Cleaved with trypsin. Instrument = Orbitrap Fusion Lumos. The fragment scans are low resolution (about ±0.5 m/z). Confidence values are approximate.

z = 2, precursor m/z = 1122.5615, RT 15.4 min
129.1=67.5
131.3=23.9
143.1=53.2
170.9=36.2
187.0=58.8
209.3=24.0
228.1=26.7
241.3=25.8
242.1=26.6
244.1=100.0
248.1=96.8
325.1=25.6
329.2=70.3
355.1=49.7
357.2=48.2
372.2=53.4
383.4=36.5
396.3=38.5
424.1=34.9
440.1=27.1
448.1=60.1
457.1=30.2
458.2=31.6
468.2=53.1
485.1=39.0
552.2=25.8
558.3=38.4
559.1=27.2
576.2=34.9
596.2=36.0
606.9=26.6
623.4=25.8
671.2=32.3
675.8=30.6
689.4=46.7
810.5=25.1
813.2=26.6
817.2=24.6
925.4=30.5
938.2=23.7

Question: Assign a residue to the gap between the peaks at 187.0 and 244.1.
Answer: A gap of 57.1 fits glycine (G), residue mass 57.0.

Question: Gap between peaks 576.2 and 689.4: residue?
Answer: The two peaks differ by 113.2; this matches leucine or isoleucine (L/I), residue mass 113.1.

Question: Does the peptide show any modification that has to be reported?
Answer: No modification to report.

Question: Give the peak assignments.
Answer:
| m/z | ion |
|---|---|
| 248.1 | y2 +KT |
| 448.1 | y4 +TV |
| 576.2 | y5 +Q |
| 689.4 | y6 +I |
| 187.0 | b2 +GE |
| 244.1 | b3 +G |
| 357.2 | b4 +L |
| 485.1 | b5 +Q |
| 671.2 | b7 +EG |
| 596.2 | b6-H2O |
| 457.1 | a5 |

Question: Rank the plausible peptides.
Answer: GEGLQEGVDWLQDQIQTVKT
Posterior probability: 99%

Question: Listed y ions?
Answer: y2, y4, y5 and y6.

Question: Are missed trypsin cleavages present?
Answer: Missed sites: 1, after K19.

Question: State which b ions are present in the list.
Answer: b2, b3, b4, b5 and b7.